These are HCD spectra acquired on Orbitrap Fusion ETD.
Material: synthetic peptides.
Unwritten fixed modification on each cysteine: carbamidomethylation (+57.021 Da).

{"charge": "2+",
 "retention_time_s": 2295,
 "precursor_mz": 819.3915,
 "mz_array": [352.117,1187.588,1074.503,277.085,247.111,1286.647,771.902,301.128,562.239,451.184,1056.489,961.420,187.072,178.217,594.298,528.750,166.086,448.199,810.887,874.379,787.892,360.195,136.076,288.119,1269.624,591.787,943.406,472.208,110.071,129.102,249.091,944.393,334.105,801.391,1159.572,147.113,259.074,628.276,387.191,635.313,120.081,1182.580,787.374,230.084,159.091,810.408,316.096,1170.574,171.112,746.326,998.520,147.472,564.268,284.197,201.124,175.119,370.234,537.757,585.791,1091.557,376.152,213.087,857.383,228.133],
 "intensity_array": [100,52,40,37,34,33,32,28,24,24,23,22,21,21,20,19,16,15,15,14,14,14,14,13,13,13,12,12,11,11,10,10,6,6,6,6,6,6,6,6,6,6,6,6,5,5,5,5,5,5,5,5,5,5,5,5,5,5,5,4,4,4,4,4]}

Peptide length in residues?
A total of 14 residues.

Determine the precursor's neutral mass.
By the relation M = (m/z − 1.00728) × 2, M is 1636.768 Da.

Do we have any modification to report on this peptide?
Reportable modification: yes; oxidation on M12.

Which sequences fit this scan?
YHFNPSQSILVM(+15.99)EG
Estimated confidence: 90%
Next best: none found

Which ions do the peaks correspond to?
110.071 → imm(H)
120.081 → imm(F)
136.076 → imm(Y)
187.072 → y2-H2O
201.124 → int. SI
247.111 → int. VM(+15.99)
249.091 → int. M(+15.99)E-CO
259.074 → int. M(+15.99)E-H2O
277.085 → int. M(+15.99)E
288.119 → y3-CH4SO
301.128 → b2
334.105 → y3-H2O
352.117 → y3
360.195 → int. LVM(+15.99)
376.152 → int. VM(+15.99)E
387.191 → y4-CH4SO
448.199 → b3
451.184 → y4
472.208 → b8-H2O++
528.750 → b9-H2O++
537.757 → b9++
562.239 → b4
564.268 → y5
585.791 → b10-NH3++
594.298 → b10++
635.313 → b11-NH3++
746.326 → b6
787.374 → precursor-CH4SO++
810.887 → precursor-NH3++
874.379 → b7
943.406 → b8-H2O
944.393 → b8-NH3
961.420 → b8
1056.489 → b9-H2O
1074.503 → b9
1170.574 → b10-NH3
1187.588 → b10
1269.624 → b11-NH3
1286.647 → b11

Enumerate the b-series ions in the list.
b2, b3, b4, b6, b7, b8, b9, b10 and b11.